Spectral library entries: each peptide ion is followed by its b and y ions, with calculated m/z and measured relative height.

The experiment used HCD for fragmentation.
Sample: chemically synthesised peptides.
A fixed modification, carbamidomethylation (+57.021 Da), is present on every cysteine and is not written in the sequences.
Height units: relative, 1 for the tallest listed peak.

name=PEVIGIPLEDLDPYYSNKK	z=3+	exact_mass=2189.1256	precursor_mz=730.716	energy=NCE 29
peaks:
147.113,0.214 (y1) | 227.103,0.796 (b2)
275.208,0.060 (y2) | 326.171,0.681 (b3)
439.255,0.177 (b4) | 450.235,0.826 (y7^2+)
476.283,0.094 (y4) | 496.277,0.377 (b5)
507.748,0.132 (y8^2+) | 609.361,0.791 (b6)
639.346,0.144 (y5) | 686.325,0.079 (y11^2+)
706.413,0.090 (b7) | 791.393,1.000 (y13^2+)
802.409,0.227 (y6) | 847.935,0.139 (y14^2+)
876.446,0.363 (y15^2+) | 899.462,0.892 (y7)
932.988,0.275 (y16^2+) | 982.522,0.265 (y17^2+)
1014.489,0.447 (y8) | 1371.643,0.141 (y11)
1581.780,0.169 (y13)
END

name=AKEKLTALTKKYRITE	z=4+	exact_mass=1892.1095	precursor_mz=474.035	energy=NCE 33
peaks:
148.060,0.427 (y1) | 200.139,0.292 (b2)
229.142,0.024 (b4^2+) | 249.108,0.147 (y2)
285.684,0.248 (b5^2+) | 329.182,0.222 (b3)
336.208,0.117 (b6^2+) | 341.182,0.022 (y5^2+)
362.192,0.011 (y3) | 371.727,0.048 (b7^2+)
384.564,0.068 (y9^3+) | 404.927,0.096 (b11^3+)
405.229,0.260 (y6^2+) | 408.243,0.051 (y10^3+)
428.269,0.042 (b8^2+) | 441.926,0.101 (y11^3+)
457.277,0.219 (b4) | 459.282,0.022 (b12^3+)
469.277,0.245 (y7^2+) | 478.792,0.015 (b9^2+)
479.621,0.029 (y12^3+) | 511.315,0.088 (b13^3+)
518.293,0.181 (y4) | 519.801,0.482 (y8^2+)
522.319,0.133 (y13^3+) | 542.840,0.015 (b10^2+)
549.010,0.024 (b14^3+) | 565.333,0.211 (y14^3+)
570.361,0.080 (b5) | 576.343,0.584 (y9^2+)
582.693,0.066 (b15^3+) | 608.031,0.436 (y15^3+)
611.861,0.919 (y10^2+) | 662.385,1.000 (y11^2+)
671.409,0.053 (b6) | 681.357,0.847 (y5)
718.927,0.436 (y12^2+) | 742.446,0.056 (b7)
766.470,0.012 (b13^2+) | 782.975,0.116 (y13^2+)
809.452,0.496 (y6) | 847.496,0.070 (y14^2+)
855.530,0.029 (b8) | 937.547,0.130 (y7)
956.578,0.027 (b9) | 1038.594,0.133 (y8)
1151.678,0.031 (y9) | 1222.715,0.010 (y10)
END

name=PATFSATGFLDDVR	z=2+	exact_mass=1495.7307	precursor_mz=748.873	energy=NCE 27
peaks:
169.097,0.636 (b2) | 175.119,0.106 (y1)
270.145,0.759 (b3) | 274.187,1.000 (y2)
389.214,0.340 (y3) | 411.211,0.003 (y7^2+)
417.213,0.233 (b4) | 461.735,0.008 (y8^2+)
497.254,0.004 (y9^2+) | 504.241,0.292 (y4)
504.245,0.292 (b5) | 540.770,0.009 (y10^2+)
575.282,0.140 (b6) | 614.304,0.037 (y11^2+)
617.325,0.174 (y5) | 664.828,0.064 (y12^2+)
676.330,0.106 (b7) | 700.346,0.015 (y13^2+)
733.352,0.041 (b8) | 764.394,0.153 (y6)
821.415,0.563 (y7) | 880.420,0.043 (b9)
922.463,0.616 (y8) | 993.500,0.450 (y9)
993.504,0.450 (b10) | 1080.532,0.688 (y10)
1108.531,0.030 (b11) | 1223.558,0.139 (b12)
1227.600,0.344 (y11) | 1322.626,0.008 (b13)
1328.648,0.366 (y12) | 1399.685,0.111 (y13)
END

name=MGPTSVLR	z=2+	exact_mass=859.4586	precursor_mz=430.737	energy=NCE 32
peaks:
175.119,0.141 (y1) | 189.069,0.119 (b2)
237.655,0.003 (y4^2+) | 286.122,0.027 (b3)
288.203,0.077 (y2) | 336.706,0.663 (y6^2+)
365.216,0.024 (y7^2+) | 387.271,0.116 (y3)
474.303,0.662 (y4) | 575.351,0.814 (y5)
672.404,0.422 (y6) | 729.425,1.000 (y7)
END

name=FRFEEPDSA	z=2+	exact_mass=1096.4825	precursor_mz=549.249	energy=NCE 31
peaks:
177.087,0.343 (y2) | 304.177,0.073 (b2)
389.167,0.146 (y4) | 580.288,0.276 (b4)
709.330,1.000 (b5) | 806.383,0.030 (b6)
921.410,0.684 (b7) | 1008.442,0.060 (b8)
END

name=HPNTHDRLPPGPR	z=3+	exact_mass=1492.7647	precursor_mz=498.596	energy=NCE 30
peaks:
175.119,0.027 (y1) | 235.119,0.065 (b2)
262.153,0.009 (y5^2+) | 272.172,0.010 (y2)
396.746,0.065 (y7^2+) | 426.246,0.028 (y4)
454.259,0.008 (y8^2+) | 486.244,0.027 (b8^2+)
522.789,0.010 (y9^2+) | 523.299,0.059 (y5)
534.770,0.009 (b9^2+) | 573.312,0.060 (y10^2+)
611.807,0.010 (b11^2+) | 630.334,0.159 (y11^2+)
636.383,0.009 (y6) | 678.860,1.000 (y12^2+)
END

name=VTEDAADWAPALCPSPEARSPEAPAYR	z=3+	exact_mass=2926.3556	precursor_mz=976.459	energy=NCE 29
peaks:
175.119,0.053 (y1) | 201.123,0.071 (b2)
330.166,0.014 (b3) | 338.182,0.010 (y2)
445.193,0.066 (b4) | 506.272,0.023 (y4)
516.230,0.064 (b5) | 559.291,0.026 (y10^2+)
577.309,0.092 (y5) | 587.267,0.042 (b6)
672.339,0.029 (y12^2+) | 702.294,0.079 (b7)
764.381,0.152 (y14^2+) | 803.405,0.032 (y7)
844.396,0.151 (y15^2+) | 888.373,0.055 (b8)
890.437,0.023 (y8) | 900.939,0.036 (y16^2+)
936.457,0.036 (y17^2+) | 959.411,0.074 (b9)
984.983,1.000 (y18^2+) | 1020.502,0.385 (y19^2+)
1113.542,0.194 (y20^2+) | 1117.575,0.018 (y10)
1206.574,0.087 (y22^2+) | 1242.092,0.034 (y23^2+)
1299.606,0.018 (y24^2+) | 1364.127,0.014 (y25^2+)
END

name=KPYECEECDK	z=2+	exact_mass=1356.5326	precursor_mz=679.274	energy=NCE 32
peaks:
147.113,0.177 (y1) | 226.155,0.194 (b2)
262.140,0.112 (y2) | 389.218,0.079 (b3)
422.170,0.182 (y3) | 518.261,0.049 (b4)
551.213,0.130 (y4) | 606.221,0.063 (b9^2+)
615.226,0.567 (y9^2+) | 680.256,0.075 (y5)
840.286,0.215 (y6) | 936.377,0.102 (b7)
969.329,0.362 (y7) | 1096.407,0.072 (b8)
1132.392,0.553 (y8) | 1211.434,0.122 (b9)
1229.445,1.000 (y9)
END

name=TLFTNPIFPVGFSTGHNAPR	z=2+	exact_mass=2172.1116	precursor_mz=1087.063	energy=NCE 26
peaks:
175.119,0.036 (y1) | 215.139,0.043 (b2)
272.172,0.080 (y2) | 362.207,0.097 (b3)
457.252,0.029 (y4) | 577.298,0.142 (b5)
674.351,0.043 (b6) | 693.849,0.077 (y13^2+)
752.380,0.046 (y7) | 787.435,0.107 (b7)
798.918,0.408 (y15^2+) | 839.412,0.082 (y8)
855.939,0.118 (y16^2+) | 906.463,0.132 (y17^2+)
934.503,0.162 (b8) | 979.997,0.152 (y18^2+)
1043.502,0.242 (y10) | 1239.623,1.000 (y12)
1386.691,0.303 (y13) | 1596.828,0.240 (y15)
END

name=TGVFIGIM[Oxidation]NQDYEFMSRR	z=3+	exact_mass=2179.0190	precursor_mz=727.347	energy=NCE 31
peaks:
159.076,0.227 (b2) | 175.119,0.101 (y1)
258.145,0.566 (b3) | 405.213,0.182 (b4)
418.252,0.012 (y3) | 518.297,0.038 (b5)
575.319,0.020 (b6) | 673.301,0.008 (y10^2+)
688.403,0.007 (b7) | 746.819,0.202 (y11^2+)
803.361,0.108 (y12^2+) | 831.872,1.000 (y13^2+)
888.414,0.422 (y14^2+) | 961.948,0.393 (y15^2+)
1011.482,0.021 (y16^2+) | 1039.993,0.013 (y17^2+)
END

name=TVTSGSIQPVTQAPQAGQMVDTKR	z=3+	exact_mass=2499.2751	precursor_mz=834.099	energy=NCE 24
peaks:
175.119,0.038 (y1) | 201.123,0.389 (b2)
302.171,0.115 (b3) | 389.203,0.031 (b4)
404.262,0.045 (y3) | 446.225,0.048 (b5)
503.261,0.014 (y9^2+) | 519.289,0.018 (y4)
533.257,0.035 (b6) | 615.817,0.091 (y11^2+)
618.357,0.019 (y5) | 646.341,0.040 (b7)
651.335,0.034 (y12^2+) | 715.364,0.022 (y13^2+)
749.397,0.030 (y6) | 765.888,0.087 (y14^2+)
774.399,0.058 (b8) | 863.949,1.000 (y16^2+)
877.456,0.029 (y7) | 927.978,0.352 (y17^2+)
934.477,0.036 (y8) | 970.520,0.015 (b10)
984.520,0.156 (y18^2+) | 1028.036,0.155 (y19^2+)
1056.547,0.215 (y20^2+) | 1100.063,0.295 (y21^2+)
1133.573,0.027 (y10) | 1150.587,0.745 (y22^2+)
1230.626,0.131 (y11) | 1301.663,0.035 (y12)
1530.769,0.028 (y14) | 1726.891,0.021 (y16)
END

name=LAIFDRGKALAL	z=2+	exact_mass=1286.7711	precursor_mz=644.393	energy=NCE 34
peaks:
132.102,0.384 (y1) | 185.128,1.000 (b2)
203.139,0.391 (y2) | 298.213,0.155 (b3)
451.266,0.167 (b8^2+) | 486.785,0.293 (b9^2+)
495.790,0.045 (y9^2+) | 543.327,0.161 (b10^2+)
552.332,0.234 (y10^2+) | 578.846,0.076 (b11^2+)
587.851,0.305 (y11^2+) | 716.409,0.052 (b6)
728.478,0.055 (y7) | 843.505,0.126 (y8)
901.525,0.421 (b8) | 972.562,0.579 (b9)
990.573,0.427 (y9) | 1085.647,0.157 (b10)
1103.657,0.207 (y10) | 1174.694,0.139 (y11)
END

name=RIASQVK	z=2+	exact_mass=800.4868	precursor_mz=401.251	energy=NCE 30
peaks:
147.113,0.543 (y1) | 246.181,0.139 (y2)
270.192,0.019 (b2) | 278.664,0.013 (b5^2+)
341.230,0.097 (b3) | 428.262,0.187 (b4)
461.272,0.013 (y4) | 532.309,0.044 (y5)
556.320,1.000 (b5) | 645.393,0.022 (y6)
655.389,0.270 (b6)
END